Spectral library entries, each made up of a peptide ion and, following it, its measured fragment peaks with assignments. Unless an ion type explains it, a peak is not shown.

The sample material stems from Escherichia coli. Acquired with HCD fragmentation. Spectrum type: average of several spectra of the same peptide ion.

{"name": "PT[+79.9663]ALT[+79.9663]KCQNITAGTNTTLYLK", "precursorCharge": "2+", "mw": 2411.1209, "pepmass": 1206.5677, "MZ": [129.102, 130.086, 136.076, 147.113, 260.196, 423.259, 536.344, 637.392, 738.439, 852.480, 1010.552, 1081.588, 1164.629, 1182.636, 1295.717], "intensity": [283, 182, 220, 338, 169, 357, 160, 93, 61, 63, 701, 443, 136, 999, 105], "ann": ["y1-H2O", "y1-NH3", "immonium Y", "y1", "y2", "y3", "y4", "y5", "y6", "y7", "y9", "y10", "y11-H2O", "y11", "y12"]}
Match confidence: 0.98

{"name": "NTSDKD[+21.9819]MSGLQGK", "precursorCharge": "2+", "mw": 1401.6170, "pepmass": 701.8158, "MZ": [129.103, 130.086, 147.113, 171.077, 186.124, 187.107, 188.103, 189.088, 198.088, 199.073, 204.135, 216.098, 314.183, 315.166, 332.193, 585.265, 594.275, 644.799, 683.261, 692.807, 693.304, 720.369, 839.378, 857.381, 985.471, 1043.450, 1071.436, 1100.499, 1170.519, 1171.491, 1187.530, 1199.495], "intensity": [672, 241, 329, 426, 125, 88, 540, 84, 135, 104, 795, 527, 161, 245, 184, 154, 390, 292, 134, 418, 999, 113, 82, 561, 280, 218, 137, 288, 92, 171, 512, 207], "ann": ["y1-H2O", "y1-NH3", "y1", "int. TS-H2O", "y2-H2O", "y2-NH3", "a2", "int. TS", "b2-H2O", "b2-NH3", "y2", "b2", "y3-H2O", "y3-NH3", "y3", "y11-H2O²⁺", "y11²⁺", "y12²⁺", "b6", "p-H2O²⁺", "p-NH3²⁺", "y7", "y8-H2O", "y8", "y9", "a10", "b10", "y10", "y11-NH3", "a11", "y11", "b11"]}
Match confidence: 0.99